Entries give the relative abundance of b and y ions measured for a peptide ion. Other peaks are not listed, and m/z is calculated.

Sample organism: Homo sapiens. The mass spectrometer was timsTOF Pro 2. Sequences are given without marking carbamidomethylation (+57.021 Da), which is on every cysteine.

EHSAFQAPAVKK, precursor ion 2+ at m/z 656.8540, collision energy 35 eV
267.109 / 613 <b2>
354.141 / 511 <b3>
542.366 / 670 <y5>
572.246 / 363 <b5>
613.403 / 772 <y6>
700.305 / 601 <b6>
741.462 / 477 <y7>
771.342 / 999 <b7>
888.530 / 704 <y8>
959.567 / 738 <y9>
1038.500 / 477 <b10>
1046.599 / 659 <y10>

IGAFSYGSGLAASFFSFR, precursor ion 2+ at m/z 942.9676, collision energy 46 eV
556.288 / 900 <y4>
696.335 / 851 <b7>
703.356 / 654 <y5>
790.388 / 999 <y6>
840.389 / 740 <b9>
861.425 / 703 <y7>
932.462 / 876 <y8>
1102.568 / 259 <y10>
1189.600 / 542 <y11>
1246.621 / 962 <y12>
1409.685 / 111 <y13>

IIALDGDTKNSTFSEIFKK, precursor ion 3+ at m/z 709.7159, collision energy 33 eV
298.213 / 343 <b3>
526.324 / 182 <b5>
698.372 / 189 <b7>
715.388 / 263 <y12++>
772.901 / 32 <y13++>
801.412 / 266 <y14++>
858.926 / 273 <y15++>
915.468 / 431 <y16++>
950.986 / 999 <y17++>
1007.528 / 347 <y18++>

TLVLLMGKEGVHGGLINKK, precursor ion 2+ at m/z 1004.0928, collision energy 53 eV
314.207 / 534 <b3>
427.292 / 681 <b4>
540.376 / 999 <b5>
671.416 / 287 <b6>
1151.653 / 263 <y11>
1279.748 / 426 <y12>
1336.770 / 457 <y13>
1467.810 / 287 <y14>
1580.894 / 356 <y15>

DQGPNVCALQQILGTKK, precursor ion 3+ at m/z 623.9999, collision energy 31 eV
376.255 / 469 <y3>
433.277 / 556 <y4>
458.285 / 382 <y8++>
546.361 / 825 <y5>
611.278 / 643 <b6>
630.361 / 704 <y11++>
659.445 / 869 <y6>
771.309 / 565 <b7>
787.504 / 678 <y7>
813.953 / 521 <y15++>
842.346 / 860 <b8>
915.562 / 999 <y8>
955.430 / 417 <b9>
1028.646 / 443 <y9>
1083.489 / 243 <b10>
1099.683 / 608 <y10>
1211.547 / 96 <b11>
1259.714 / 348 <y11>

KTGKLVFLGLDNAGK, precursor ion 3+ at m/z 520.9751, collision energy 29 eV
264.679 / 626 <b5++>
387.747 / 335 <b7++>
504.241 / 360 <y5>
528.350 / 828 <b5>
617.325 / 474 <y6>
627.419 / 196 <b6>
674.347 / 999 <y7>
774.487 / 354 <b7>
787.431 / 278 <y8>
887.571 / 57 <b8>
934.499 / 525 <y9>

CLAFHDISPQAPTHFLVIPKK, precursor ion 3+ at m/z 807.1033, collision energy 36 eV
372.261 / 663 <y3>
485.345 / 571 <y4>
491.316 / 982 <y8++>
492.228 / 562 <b4>
584.413 / 714 <y5>
590.366 / 781 <y10++>
620.793 / 965 <b11++>
625.885 / 823 <y11++>
629.286 / 823 <b5>
744.313 / 999 <b6>
781.956 / 462 <y14++>
788.372 / 923 <b14++>
844.565 / 512 <y7>
857.397 / 453 <b7>
861.906 / 630 <b15++>
896.012 / 395 <y16++>
918.448 / 739 <b16++>
944.429 / 520 <b8>
964.541 / 495 <y17++>
967.983 / 781 <b17++>
1024.525 / 378 <b18++>
1073.594 / 84 <y19++>
1169.541 / 76 <b10>
1179.725 / 420 <y10>
1240.578 / 218 <b11>
1438.678 / 630 <b13>

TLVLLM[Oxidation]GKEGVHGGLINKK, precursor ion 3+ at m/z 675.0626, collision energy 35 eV
215.139 / 424 <b2>
314.207 / 92 <b3>
427.292 / 310 <b4>
540.376 / 262 <b5>
668.888 / 350 <y13++>
676.374 / 999 <b13++>
687.411 / 96 <b6>
742.406 / 306 <y14++>
744.432 / 343 <b7>
798.948 / 461 <y15++>
855.490 / 424 <y16++>
905.024 / 450 <y17++>
939.037 / 85 <b18++>

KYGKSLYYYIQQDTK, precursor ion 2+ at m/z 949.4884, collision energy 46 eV
363.187 / 541 <y3>
477.282 / 999 <b4>
491.246 / 749 <y4>
564.314 / 593 <b5>
619.305 / 624 <y5>
677.398 / 708 <b6>
732.389 / 864 <y6>
840.461 / 104 <b7>
895.452 / 624 <y7>
1003.525 / 791 <b8>
1058.515 / 749 <y8>
1166.588 / 448 <b9>
1221.579 / 656 <y9>
1279.672 / 864 <b10>
1535.789 / 489 <b12>
1650.816 / 999 <b13>

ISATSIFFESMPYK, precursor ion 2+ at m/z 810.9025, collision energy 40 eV
272.160 / 363 <b3>
310.176 / 372 <y2>
407.229 / 367 <y3>
460.240 / 282 <b5>
538.269 / 587 <y4>
573.324 / 394 <b6>
625.301 / 233 <y5>
720.393 / 363 <b7>
754.344 / 605 <y6>
867.461 / 461 <b8>
901.412 / 385 <y7>
996.504 / 515 <b9>
1048.481 / 999 <y8>
1161.565 / 193 <y9>
1248.597 / 426 <y10>
1349.645 / 206 <y11>
1420.682 / 233 <y12>
1507.714 / 143 <y13>

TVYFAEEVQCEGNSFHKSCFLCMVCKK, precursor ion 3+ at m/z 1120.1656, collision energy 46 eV
364.187 / 760 <b3>
511.255 / 632 <b4>
711.335 / 734 <b6>
799.377 / 640 <y12++>
840.377 / 572 <b7>
939.446 / 495 <b8>
973.449 / 999 <y15++>
1001.960 / 726 <y16++>
1067.504 / 939 <b9>
1211.017 / 393 <b20++>
1227.535 / 299 <b10>
1324.581 / 615 <y21++>
1389.102 / 333 <y22++>
1424.621 / 299 <y23++>
1498.155 / 845 <y24++>

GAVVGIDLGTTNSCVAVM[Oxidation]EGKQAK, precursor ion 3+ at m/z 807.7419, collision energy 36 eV
327.203 / 393 <b4>
384.224 / 462 <b5>
497.308 / 277 <b6>
612.335 / 358 <b7>
719.345 / 525 <y13++>
725.419 / 347 <b8>
769.869 / 670 <y14++>
782.441 / 248 <b9>
820.393 / 410 <y15++>
848.903 / 664 <y16++>
905.445 / 999 <y17++>
906.471 / 624 <y8>
962.959 / 543 <y18++>
984.536 / 271 <b11>
1019.501 / 728 <y19++>
1048.012 / 387 <y20++>

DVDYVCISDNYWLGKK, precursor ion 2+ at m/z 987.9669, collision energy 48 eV
215.103 / 491 <b2>
330.130 / 632 <b3>
332.229 / 423 <y3>
445.313 / 621 <y4>
493.193 / 666 <b4>
592.261 / 999 <b5>
631.393 / 378 <y5>
752.292 / 790 <b6>
794.456 / 277 <y6>
865.376 / 344 <b7>
908.499 / 231 <y7>
1023.526 / 271 <y8>
1110.558 / 626 <y9>
1223.642 / 463 <y10>
1344.541 / 423 <b11>
1383.673 / 514 <y11>
1482.741 / 339 <y12>

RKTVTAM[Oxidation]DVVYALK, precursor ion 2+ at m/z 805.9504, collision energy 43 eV
260.197 / 525 <y2>
331.234 / 285 <y3>
494.297 / 308 <y4>
586.367 / 291 <b5>
593.366 / 354 <y5>
657.404 / 126 <b6>
692.434 / 417 <y6>
804.440 / 651 <b7>
807.461 / 999 <y7>
919.467 / 451 <b8>
1018.535 / 468 <b9>
1117.603 / 537 <b10>
1280.667 / 166 <b11>
1351.704 / 228 <b12>
1454.792 / 440 <y13>